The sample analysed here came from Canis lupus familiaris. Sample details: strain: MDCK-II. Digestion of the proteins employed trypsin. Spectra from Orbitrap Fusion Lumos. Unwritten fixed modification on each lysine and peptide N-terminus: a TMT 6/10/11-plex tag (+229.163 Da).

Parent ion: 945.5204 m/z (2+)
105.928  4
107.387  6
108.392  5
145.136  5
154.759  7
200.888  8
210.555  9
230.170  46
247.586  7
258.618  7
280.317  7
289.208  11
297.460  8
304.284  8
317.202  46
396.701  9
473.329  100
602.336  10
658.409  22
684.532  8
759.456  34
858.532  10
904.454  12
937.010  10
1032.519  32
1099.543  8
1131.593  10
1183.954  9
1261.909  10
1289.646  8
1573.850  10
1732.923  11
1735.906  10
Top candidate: SPSTSSQQVTGQPK
Confidence: 99%
Runners-up: nothing close
Chemical formula: C74[13C]8H138N20[15N]2O28
Calculated mass: 1889.0260 Da
Bonds covered: 8 of 13
Measured neutral mass: 1889.026 Da
Stretches of unproven order: P2-T4, S5-Q7, P13-K14
Fragment matches: 473.329 [y2], 317.202 [b1], 230.170 [tag ion], 759.456 [y5], 1032.519 [b8], 658.409 [y4], 904.454 [b7], 289.208 [a1], 602.336 [b4], 858.532 [y6], 937.010 [parent-NH3++], 1573.850 [y13], 1131.593 [b9], 1289.646 [b11]